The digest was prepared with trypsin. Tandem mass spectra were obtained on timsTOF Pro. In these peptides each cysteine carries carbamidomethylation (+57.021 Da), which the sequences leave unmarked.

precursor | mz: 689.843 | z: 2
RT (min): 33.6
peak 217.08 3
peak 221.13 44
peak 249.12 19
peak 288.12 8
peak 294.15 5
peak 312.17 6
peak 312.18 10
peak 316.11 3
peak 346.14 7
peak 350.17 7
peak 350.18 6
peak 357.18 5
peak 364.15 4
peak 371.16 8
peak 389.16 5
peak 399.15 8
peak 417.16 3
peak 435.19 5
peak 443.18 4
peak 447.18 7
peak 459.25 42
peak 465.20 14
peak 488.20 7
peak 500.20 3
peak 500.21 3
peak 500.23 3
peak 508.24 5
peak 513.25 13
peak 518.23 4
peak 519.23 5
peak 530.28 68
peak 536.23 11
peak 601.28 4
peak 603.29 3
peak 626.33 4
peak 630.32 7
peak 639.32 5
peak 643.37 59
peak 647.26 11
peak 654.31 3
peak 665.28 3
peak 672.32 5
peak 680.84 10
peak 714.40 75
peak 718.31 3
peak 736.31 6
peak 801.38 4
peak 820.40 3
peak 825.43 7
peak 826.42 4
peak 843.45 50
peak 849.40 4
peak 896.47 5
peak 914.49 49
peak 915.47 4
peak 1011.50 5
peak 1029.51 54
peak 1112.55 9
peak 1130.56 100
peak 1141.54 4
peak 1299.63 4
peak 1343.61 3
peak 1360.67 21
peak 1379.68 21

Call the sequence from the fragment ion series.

Taking the precursor at m/z 689.843 with its charge of 2+, we get a neutral mass of 1377.671 Da.

The y ions, taken from the C-terminus, build up from water plus a proton (19.018):
y2 312.18: +293.16 = a gap that could be H + R
y3 459.25: +147.07 = F
y4 530.28: +71.03 = A
y5 643.37: +113.09 = L/I
y6 714.40: +71.03 = A
y7 843.45: +129.05 = E
y8 914.49: +71.04 = A
y9 1029.51: +115.02 = D
y10 1130.56: +101.05 = T
MH+ exceeds the last y ion by 248.12, corresponding to a gap that could be F + T

b ladder from the N-terminus, baseline proton = 1.007:
b2 249.12: +248.11 = a gap that could be F + T
b3 350.17: +101.05 = T
b4 465.20: +115.03 = D
b5 536.23: +71.03 = A
b6 665.28: +129.05 = E
b7 736.31: +71.03 = A
b8 849.40: +113.09 = L/I

These steps get as far as {248.11}TDAEALAF{293.16}, leaving the gaps open. L stands for leucine or isoleucine, which have the same mass.

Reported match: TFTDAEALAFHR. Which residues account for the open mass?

The gap of 248.11 is TF, calculated 248.116.
The gap of 293.16 is HR, calculated 293.160.
Calculated mass 1377.668 Da; observed 1377.671 Da.

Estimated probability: 0.99
Fragment ions:
internal TD 217.08
a2 221.13
b2 249.12
internal TDA 288.12
y2 312.18
internal DAE 316.11
internal FTD-H2O 346.14
b3 350.17
internal FTD 364.15
internal TDAE 417.16
internal FTDA 435.19
b4-H2O 447.18
y3 459.25
b4 465.20
a5 508.24
y4-NH3 513.25
b5-H2O 518.23
y4 530.28
b5 536.23
y5-NH3 626.33
y11-H2O^2 630.32
y11^2 639.32
y5 643.37
b6-H2O 647.26
b6 665.28
p-H2O^2 680.84
y6 714.40
b7-H2O 718.31
b7 736.31
y7-H2O 825.43
y7-NH3 826.42
y7 843.45
b8 849.40
y8-H2O 896.47
y8 914.49
y9-H2O 1011.50
y9 1029.51
y10-H2O 1112.55
y10 1130.56